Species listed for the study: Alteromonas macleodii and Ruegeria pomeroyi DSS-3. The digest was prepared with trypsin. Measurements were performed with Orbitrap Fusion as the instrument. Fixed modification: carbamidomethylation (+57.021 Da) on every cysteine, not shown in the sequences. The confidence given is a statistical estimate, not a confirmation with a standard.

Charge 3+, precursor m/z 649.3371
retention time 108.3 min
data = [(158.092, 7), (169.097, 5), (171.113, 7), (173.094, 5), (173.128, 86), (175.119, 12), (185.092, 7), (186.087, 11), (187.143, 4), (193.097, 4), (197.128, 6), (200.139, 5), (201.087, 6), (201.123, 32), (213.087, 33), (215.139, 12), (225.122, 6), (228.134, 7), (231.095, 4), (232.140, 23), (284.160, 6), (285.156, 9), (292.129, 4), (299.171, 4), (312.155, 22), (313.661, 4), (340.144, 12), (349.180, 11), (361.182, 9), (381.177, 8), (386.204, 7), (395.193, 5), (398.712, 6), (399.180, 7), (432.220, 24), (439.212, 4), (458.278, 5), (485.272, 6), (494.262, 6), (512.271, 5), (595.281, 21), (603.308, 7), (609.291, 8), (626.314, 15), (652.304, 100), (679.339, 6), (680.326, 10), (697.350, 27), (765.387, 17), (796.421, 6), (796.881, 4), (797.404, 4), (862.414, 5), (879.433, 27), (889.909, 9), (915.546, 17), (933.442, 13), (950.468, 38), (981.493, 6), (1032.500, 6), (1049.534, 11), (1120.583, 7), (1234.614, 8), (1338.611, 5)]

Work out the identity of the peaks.
175.119  y1 +R
232.140  y2 +G
361.182  y3 +E
432.220  y4 +A
595.281  y5 +Y
652.304  y6 +G
765.387  y7 +L
879.433  y8 +N
950.468  y9 +A
1049.534  y10 +V
1120.583  y11 +A
1234.614  y12 +N
201.123  b2 +TV
512.271  b5 +PDV
158.092  y1-NH3
933.442  y9-NH3
1032.500  y10-NH3
395.193  b4-H2O
494.262  b5-H2O
173.128  a2
171.113  int AV
185.092  int PD-CO
186.087  int NA
197.128  int VP
200.139  int LN-CO
201.087  int AE
213.087  int PD
228.134  int LN
285.156  int NAV
292.129  int GYA
299.171  int LNA
312.155  int VPD
386.204  int SLNA
626.314  int PDVSLN

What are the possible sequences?
TVPDVSLNAVANLGYAEGR, 0.99

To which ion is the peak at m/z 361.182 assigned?
Peak m/z 361.182 -> y3: the last 3 residues (EGR), charge 1+.